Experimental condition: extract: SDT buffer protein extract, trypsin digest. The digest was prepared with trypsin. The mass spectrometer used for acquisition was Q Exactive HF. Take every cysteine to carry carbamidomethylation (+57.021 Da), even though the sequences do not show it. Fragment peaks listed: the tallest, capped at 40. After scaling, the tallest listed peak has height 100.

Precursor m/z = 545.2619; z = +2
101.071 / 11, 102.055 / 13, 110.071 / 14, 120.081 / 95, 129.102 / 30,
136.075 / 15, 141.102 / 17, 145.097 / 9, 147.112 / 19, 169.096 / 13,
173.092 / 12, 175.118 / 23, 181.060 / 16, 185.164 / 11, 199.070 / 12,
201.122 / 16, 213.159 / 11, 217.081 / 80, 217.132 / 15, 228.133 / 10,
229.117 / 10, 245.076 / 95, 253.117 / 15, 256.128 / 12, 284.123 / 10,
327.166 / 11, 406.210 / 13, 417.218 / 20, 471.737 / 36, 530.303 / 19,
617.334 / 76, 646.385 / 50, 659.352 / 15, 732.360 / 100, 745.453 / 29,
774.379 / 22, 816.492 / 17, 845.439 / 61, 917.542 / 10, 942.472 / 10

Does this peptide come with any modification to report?
Negative.

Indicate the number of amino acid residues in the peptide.
Residues: 9.

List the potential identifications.
DELDSLQNR, firm

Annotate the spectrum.
101.071 imm. Q, 102.055 imm. E, 175.118 y1, 201.122 int. SL, 217.081 a2, 229.117 int. LD, 245.076 b2, 417.218 y3, 530.303 y4, 617.334 y5, 732.360 y6, 845.439 y7